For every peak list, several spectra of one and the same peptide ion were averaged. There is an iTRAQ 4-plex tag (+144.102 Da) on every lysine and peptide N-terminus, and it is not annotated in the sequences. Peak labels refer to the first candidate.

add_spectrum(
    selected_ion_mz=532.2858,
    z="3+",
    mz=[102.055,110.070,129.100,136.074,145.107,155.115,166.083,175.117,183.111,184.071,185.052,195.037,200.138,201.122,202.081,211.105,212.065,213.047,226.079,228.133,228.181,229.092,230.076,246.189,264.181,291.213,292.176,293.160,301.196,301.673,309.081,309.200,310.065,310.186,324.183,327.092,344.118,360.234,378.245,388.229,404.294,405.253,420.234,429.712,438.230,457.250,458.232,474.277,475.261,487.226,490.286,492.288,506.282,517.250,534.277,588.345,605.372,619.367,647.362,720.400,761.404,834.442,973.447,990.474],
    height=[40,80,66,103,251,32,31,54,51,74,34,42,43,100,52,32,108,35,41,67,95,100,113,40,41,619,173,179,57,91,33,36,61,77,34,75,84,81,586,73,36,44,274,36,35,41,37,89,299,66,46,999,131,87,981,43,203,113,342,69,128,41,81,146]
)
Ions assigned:
| m/z | ion |
|---|---|
| 291.21 | y1 |
| 378.25 | y2 |
| 492.29 | y3 |
| 605.37 | y4 |
| 720.40 | y5 |
| 834.44 | y6 |
| 292.18 | b1 |
| 420.23 | b2 |
| 534.28 | b3 |
| 647.36 | b4 |
| 761.40 | b5 |
| 990.47 | b7 |
| 360.23 | y2-H2O |
| 474.28 | y3-H2O |
| 475.26 | y3-NH3 |
| 588.35 | y4-NH3 |
| 517.25 | b3-NH3 |
| 973.45 | b7-NH3 |
| 264.18 | a1 |
| 506.28 | a3 |
| 619.37 | a4 |
| 184.07 | int(NS-H2O) |
| 200.14 | int(NI-CO) |
| 202.08 | int(NS) |
| 228.13 | int(NI) |
| 229.09 | int(NN) |
| 230.08 | int(ND) |
| 344.12 | int(NND) |
| 145.11 | whole tag |
Match: FQNINNDINSK
Estimated confidence: 0.99
PTMs: only the fixed ones
Molecular formula: C63[13C]6H111N19[15N]2O22
Intensity explained: 76%
Stretches of unproven order: none

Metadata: The biological source of the sample is Plasmodium falciparum. Ions fragmented via HCD.